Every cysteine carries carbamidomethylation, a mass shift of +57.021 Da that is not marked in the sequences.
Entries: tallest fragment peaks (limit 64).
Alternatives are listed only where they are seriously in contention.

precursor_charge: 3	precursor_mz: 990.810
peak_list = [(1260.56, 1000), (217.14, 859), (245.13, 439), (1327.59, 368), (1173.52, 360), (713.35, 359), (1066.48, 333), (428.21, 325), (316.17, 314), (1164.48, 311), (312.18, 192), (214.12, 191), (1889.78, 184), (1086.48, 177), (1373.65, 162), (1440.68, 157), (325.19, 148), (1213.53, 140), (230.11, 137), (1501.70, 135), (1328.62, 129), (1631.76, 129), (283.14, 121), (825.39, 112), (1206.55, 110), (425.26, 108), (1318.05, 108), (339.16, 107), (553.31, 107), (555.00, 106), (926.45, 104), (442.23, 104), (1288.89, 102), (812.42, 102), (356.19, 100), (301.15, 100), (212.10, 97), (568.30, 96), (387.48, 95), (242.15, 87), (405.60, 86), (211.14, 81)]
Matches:
1. MLATQLN[+0.9840]PLVEEEQLSSNCVCQIHR | 0.50
2. MLATQ[+0.9840]LNPLVEEEQLSSNCVCQIHR | 0.25
3. MLATQLNPLVEEEQ[+0.9840]LSSNCVCQIHR | 0.05
4. other | 0.20
Protein's organism: Homo sapiens
Annotation under the best match:
1260.56,y10
217.14,a2
245.13,b2
1173.52,y9
713.35,y5
316.17,b3
312.18,y2
1086.48,y8
1373.65,y11
230.11,TQ internal
1501.70,y12
283.14,ATQ-H2O internal
425.26,y3
812.42,y6
301.15,ATQ internal
212.10,TQ-H2O internal
568.30,PLVEE internal
242.15,QL internal
211.14,PL internal

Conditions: Organism of origin: Homo sapiens. Conditions of this sample: material: cultured cells; fraction: HILIC fraction 10. Dissociation method: HCD.